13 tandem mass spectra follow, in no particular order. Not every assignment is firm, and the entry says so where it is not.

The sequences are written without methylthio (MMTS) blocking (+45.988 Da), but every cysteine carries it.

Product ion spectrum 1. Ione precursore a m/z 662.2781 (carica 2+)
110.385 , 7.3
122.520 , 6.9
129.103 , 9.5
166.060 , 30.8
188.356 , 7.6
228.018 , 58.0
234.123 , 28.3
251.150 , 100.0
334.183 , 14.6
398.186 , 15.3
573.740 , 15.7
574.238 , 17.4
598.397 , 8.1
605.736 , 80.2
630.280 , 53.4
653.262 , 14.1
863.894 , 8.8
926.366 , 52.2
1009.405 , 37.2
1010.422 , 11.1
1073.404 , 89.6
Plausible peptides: {"IHM(ox)GSCAENTAK": "probable"}
Formula: C51H86N16O19S3 | Calculated mass: 1322.5417 Da | Bond coverage: 3 of 11 | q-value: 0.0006 | Species: Homo sapiens | Stretches of unproven order: G4-K12
Peak identities:
mz,ion
129.103,y1-H2O
251.150,b2
398.186,b3
573.740,y11-CH4SO++
574.238,y11-CH4SO++ isotope
605.736,y11++
630.280,precursor-CH4SO++
926.366,y9
1009.405,y10-CH4SO
1073.404,y10

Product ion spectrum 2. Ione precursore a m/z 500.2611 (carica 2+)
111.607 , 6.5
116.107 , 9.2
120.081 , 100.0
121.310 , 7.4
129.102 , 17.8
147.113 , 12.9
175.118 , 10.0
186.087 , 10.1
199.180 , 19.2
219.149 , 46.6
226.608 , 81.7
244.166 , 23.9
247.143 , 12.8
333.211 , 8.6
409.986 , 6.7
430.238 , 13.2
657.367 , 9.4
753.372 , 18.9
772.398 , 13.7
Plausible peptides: {"FVFGSESVK": "uncertain"}
Peak identities:
mz,ion
120.081,F immonium
129.102,y1-H2O
147.113,y1
219.149,a2
247.143,b2
333.211,y3
753.372,y7

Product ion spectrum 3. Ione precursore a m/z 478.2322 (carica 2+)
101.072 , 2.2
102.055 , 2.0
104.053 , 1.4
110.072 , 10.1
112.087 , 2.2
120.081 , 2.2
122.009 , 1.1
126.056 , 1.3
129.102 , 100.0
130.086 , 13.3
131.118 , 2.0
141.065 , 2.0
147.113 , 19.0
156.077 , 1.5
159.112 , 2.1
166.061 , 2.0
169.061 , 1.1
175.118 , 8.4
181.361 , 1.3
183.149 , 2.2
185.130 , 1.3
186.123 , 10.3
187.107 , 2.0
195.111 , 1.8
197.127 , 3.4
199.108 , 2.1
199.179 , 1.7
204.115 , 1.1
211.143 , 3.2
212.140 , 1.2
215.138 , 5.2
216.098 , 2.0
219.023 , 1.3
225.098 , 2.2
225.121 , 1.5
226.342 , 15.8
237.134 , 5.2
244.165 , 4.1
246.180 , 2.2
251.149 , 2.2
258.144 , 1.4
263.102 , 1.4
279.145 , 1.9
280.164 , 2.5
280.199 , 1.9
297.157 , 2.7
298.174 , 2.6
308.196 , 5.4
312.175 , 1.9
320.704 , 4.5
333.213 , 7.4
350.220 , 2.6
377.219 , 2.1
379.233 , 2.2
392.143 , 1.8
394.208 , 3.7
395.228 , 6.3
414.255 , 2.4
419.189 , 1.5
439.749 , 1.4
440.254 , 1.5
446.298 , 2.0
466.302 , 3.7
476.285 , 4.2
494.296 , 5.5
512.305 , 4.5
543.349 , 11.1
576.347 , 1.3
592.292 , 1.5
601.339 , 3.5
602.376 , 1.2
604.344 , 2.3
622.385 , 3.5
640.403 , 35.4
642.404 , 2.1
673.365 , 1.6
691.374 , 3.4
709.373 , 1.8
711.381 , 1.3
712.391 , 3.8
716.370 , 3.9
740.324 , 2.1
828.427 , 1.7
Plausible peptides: unassigned

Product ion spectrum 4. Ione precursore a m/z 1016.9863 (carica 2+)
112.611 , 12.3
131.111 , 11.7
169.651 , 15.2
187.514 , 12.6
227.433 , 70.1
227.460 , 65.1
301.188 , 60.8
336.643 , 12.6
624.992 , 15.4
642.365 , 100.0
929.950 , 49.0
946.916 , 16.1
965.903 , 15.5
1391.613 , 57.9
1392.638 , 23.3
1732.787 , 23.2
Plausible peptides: {"SSPLGQNDNSEYVPMLPGK": "uncertain"}
Peak identities:
mz,ion
301.188,y3
642.365,y6
929.950,y17++
1391.613,b13
1732.787,b16

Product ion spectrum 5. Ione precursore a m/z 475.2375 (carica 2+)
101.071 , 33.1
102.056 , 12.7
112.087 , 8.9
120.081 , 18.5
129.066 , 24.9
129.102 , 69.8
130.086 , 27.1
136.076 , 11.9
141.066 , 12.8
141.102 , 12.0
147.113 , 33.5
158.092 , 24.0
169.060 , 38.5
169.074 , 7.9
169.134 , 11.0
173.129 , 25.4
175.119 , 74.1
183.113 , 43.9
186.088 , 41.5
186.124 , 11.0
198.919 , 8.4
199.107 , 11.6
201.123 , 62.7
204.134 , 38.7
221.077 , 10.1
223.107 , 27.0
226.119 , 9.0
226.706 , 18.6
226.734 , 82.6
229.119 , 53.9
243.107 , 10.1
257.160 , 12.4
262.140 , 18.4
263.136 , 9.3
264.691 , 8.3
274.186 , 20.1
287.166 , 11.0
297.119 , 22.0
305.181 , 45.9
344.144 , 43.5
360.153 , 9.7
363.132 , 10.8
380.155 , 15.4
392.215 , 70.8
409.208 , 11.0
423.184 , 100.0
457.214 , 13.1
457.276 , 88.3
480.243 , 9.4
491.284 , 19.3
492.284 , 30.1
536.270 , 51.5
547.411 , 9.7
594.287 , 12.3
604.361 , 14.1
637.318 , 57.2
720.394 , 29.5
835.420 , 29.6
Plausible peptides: {"GANINAFDK": "probable"}
Formula: C41H64N12O14 | Calculated mass: 948.4665 Da | Bond coverage: 7 of 8 | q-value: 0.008 | Stretches of unproven order: G1-A2
Peak identities:
mz,ion
101.071,a2
120.081,F immonium
129.066,b2
129.102,y1-H2O
130.086,y1-NH3
147.113,y1
243.107,b3
262.140,y2
409.208,y3
480.243,y4
594.287,y5

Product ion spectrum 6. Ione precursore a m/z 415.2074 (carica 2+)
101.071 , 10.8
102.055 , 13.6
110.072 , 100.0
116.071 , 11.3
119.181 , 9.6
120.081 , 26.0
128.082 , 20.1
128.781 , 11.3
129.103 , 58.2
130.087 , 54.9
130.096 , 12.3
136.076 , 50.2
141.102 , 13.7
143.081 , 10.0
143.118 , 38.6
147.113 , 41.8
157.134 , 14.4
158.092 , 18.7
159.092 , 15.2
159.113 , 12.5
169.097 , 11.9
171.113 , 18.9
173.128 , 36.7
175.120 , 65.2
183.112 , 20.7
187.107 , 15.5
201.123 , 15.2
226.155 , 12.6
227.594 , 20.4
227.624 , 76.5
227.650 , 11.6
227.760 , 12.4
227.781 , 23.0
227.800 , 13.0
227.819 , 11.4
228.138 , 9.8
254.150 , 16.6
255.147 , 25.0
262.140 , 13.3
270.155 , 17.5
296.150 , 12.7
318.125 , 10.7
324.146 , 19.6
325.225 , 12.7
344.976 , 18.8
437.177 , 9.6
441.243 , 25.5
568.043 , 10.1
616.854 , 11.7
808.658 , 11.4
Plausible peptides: no reliable match

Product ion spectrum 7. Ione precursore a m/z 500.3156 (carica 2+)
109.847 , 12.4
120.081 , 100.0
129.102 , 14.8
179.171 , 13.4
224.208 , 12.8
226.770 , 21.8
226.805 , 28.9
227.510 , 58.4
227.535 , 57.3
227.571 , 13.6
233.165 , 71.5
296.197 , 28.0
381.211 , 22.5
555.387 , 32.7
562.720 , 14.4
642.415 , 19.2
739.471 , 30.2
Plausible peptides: {"FLPSPVVIK": "probable"}
Formula: C50H82N10O11 | Calculated mass: 998.6165 Da | Bond coverage: 3 of 8 | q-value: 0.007 | Species: Homo sapiens | Stretches of unproven order: F1-L2, P5-K9
Peak identities:
mz,ion
120.081,F immonium
129.102,y1-H2O
233.165,a2
296.197,PVV internal
381.211,PSPV internal
555.387,y5
642.415,y6
739.471,y7

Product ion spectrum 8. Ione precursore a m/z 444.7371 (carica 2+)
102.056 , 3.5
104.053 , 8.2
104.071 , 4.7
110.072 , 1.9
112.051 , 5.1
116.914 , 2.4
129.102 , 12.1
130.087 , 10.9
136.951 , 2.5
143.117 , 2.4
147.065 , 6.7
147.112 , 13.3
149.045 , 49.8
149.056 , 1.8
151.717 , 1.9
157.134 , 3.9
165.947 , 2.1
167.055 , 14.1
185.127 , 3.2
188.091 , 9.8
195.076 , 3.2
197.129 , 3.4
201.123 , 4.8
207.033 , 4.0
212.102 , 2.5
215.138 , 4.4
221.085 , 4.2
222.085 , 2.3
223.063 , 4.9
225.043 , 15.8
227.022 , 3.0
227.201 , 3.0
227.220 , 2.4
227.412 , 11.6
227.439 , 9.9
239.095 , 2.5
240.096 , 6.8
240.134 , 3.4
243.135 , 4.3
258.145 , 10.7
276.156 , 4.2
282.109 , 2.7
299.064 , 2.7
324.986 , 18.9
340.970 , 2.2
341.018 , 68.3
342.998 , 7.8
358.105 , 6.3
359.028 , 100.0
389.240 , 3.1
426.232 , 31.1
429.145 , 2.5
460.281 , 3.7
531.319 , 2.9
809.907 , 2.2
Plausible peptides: {"EDLAALEK": "favoured", "LEEQLEK": "outside chance"}
Peak identities (first sequence):
mz,ion
102.056,a1
129.102,y1-H2O
130.087,y1-NH3
147.112,y1
258.145,y2-H2O
276.156,y2
389.240,y3
460.281,y4
531.319,y5

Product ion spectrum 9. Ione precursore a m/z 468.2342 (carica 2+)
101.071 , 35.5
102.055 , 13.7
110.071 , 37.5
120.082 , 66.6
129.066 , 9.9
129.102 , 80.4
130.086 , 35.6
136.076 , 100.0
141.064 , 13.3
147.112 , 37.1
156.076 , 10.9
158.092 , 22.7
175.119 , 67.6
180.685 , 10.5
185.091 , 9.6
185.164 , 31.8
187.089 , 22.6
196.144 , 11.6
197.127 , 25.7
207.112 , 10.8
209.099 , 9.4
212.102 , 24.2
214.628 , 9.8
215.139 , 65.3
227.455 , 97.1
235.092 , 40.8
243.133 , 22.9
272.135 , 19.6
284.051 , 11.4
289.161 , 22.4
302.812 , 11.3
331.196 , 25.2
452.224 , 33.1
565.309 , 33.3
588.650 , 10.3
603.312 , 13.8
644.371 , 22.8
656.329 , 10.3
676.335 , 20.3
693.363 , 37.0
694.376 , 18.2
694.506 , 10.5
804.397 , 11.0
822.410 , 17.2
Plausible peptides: none found

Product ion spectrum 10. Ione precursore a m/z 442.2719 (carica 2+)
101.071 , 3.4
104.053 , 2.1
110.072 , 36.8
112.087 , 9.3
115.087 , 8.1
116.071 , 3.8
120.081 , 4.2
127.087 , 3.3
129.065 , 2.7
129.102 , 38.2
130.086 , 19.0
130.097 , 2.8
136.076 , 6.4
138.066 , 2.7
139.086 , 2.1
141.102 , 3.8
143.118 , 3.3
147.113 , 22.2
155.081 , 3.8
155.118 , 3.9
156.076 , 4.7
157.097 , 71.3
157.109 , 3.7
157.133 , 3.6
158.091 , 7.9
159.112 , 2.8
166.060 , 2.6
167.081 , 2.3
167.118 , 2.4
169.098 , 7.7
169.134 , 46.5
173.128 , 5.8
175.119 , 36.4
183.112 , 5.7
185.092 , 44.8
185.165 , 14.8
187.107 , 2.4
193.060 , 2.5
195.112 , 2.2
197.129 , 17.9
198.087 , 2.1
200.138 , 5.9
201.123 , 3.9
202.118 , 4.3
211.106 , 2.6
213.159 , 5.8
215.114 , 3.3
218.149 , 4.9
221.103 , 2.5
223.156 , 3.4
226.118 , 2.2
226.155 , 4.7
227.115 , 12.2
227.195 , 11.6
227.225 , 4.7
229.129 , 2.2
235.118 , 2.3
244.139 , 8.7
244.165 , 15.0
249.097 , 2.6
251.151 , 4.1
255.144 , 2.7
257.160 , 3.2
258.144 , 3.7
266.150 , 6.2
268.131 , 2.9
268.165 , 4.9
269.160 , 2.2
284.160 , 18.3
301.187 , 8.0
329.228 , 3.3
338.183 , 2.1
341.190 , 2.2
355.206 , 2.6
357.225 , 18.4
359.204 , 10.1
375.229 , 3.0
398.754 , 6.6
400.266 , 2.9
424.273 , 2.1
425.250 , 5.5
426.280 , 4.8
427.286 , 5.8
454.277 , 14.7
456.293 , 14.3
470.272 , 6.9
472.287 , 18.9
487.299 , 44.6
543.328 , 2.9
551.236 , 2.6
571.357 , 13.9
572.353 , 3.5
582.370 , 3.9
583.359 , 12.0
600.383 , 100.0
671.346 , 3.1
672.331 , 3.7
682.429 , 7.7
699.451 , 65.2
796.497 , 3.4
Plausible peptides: {"SPVKTVPR": "probable"}
Formula: C39H70N12O11 | Calculated mass: 882.5287 Da | Bond coverage: 5 of 7 | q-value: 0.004 | Species: Homo sapiens | Stretches of unproven order: T5-P7
Peak identities:
mz,ion
112.087,R-NH3 immonium
157.097,a2
157.109,y1-H2O
158.091,y1-NH3
167.081,b2-H2O
169.134,PV-CO internal
173.128,TV-CO internal
175.119,y1
183.112,TV-H2O internal
185.092,b2
197.129,PV internal
201.123,TV internal
255.144,y2-NH3
266.150,b3-H2O
284.160,b3
398.754,y7++
454.277,y4-H2O
472.287,y4
582.370,y5-H2O
583.359,y5-NH3
600.383,y5
682.429,y6-NH3
699.451,y6
796.497,y7

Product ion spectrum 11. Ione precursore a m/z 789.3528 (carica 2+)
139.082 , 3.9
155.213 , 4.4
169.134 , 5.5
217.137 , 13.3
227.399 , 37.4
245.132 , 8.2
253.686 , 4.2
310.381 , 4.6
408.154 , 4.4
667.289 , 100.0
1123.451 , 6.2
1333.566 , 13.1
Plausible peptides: no peptide assigned

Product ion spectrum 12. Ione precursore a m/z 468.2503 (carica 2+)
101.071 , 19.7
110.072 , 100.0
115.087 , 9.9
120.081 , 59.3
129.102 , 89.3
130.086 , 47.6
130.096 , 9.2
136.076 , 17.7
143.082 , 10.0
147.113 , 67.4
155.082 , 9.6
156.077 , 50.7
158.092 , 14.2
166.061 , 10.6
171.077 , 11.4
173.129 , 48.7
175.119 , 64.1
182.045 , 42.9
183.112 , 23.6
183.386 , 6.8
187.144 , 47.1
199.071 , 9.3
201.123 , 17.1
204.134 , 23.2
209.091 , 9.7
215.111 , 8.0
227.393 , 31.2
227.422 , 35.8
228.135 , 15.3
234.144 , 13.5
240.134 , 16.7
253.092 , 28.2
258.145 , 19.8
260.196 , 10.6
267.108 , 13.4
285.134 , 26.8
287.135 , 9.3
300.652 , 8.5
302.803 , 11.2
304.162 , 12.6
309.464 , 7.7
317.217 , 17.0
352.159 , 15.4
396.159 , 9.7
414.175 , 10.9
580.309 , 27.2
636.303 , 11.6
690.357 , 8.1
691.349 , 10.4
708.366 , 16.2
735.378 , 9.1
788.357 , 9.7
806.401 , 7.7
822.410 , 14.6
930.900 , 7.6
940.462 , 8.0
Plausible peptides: {"LNQLYER": "probable"}
Formula: C41H66N12O13 | Calculated mass: 934.4872 Da | Bond coverage: 5 of 6 | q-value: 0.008 | Species: Homo sapiens | Stretches of unproven order: L4-Y5
Peak identities:
mz,ion
101.071,Q immonium
136.076,Y immonium
158.092,y1-NH3
175.119,y1
228.135,b2
287.135,y2-NH3
304.162,y2
580.309,y4
690.357,y5-H2O
708.366,y5
822.410,y6

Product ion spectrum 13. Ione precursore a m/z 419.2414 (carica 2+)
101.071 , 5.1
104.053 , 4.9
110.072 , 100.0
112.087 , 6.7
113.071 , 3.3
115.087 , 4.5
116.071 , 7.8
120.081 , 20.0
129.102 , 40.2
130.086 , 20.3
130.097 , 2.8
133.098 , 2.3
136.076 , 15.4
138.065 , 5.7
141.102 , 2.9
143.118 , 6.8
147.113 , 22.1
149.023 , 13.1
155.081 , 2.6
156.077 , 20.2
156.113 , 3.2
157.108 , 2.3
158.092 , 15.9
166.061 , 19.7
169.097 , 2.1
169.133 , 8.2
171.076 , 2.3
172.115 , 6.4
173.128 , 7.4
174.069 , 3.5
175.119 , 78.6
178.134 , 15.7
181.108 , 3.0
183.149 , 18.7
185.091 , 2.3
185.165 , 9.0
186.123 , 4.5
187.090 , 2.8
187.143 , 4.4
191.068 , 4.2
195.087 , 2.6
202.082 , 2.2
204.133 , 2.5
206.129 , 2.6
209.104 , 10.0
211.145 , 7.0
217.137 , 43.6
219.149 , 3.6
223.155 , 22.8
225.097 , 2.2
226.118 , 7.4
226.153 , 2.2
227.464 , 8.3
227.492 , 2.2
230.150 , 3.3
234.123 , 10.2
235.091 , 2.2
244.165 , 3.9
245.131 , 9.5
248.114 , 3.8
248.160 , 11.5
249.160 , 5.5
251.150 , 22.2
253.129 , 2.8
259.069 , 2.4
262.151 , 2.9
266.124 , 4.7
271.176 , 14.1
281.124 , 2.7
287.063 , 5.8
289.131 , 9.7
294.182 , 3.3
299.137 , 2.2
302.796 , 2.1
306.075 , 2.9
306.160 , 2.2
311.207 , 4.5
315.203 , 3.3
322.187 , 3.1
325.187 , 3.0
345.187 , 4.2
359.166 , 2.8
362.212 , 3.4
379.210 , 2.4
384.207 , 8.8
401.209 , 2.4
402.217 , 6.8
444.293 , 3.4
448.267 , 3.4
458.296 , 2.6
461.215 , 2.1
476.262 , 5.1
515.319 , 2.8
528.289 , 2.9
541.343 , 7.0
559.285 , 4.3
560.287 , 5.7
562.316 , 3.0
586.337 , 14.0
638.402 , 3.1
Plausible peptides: unknown

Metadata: The sample under study is from Homo sapiens. The study introduces a peroxisome-targeted 3XHA epitope tag (PEROXO-Tag) and an anti-HA immunoprecipitation workflow for rapid isolation of peroxisomes from HEK293T cells, characterised by proteomics. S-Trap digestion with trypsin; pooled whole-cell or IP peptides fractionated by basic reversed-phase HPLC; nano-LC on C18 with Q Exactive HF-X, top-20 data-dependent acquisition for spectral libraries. Sample details: strain: HEK293T; material: whole-cell lysate; extract: none (whole-cell digest); pool: Control-PEROXO and HA-PEROXO cells combined, high pH fractionated. Proteolytic enzyme: trypsin. The instrument used was Q Exactive HF-X.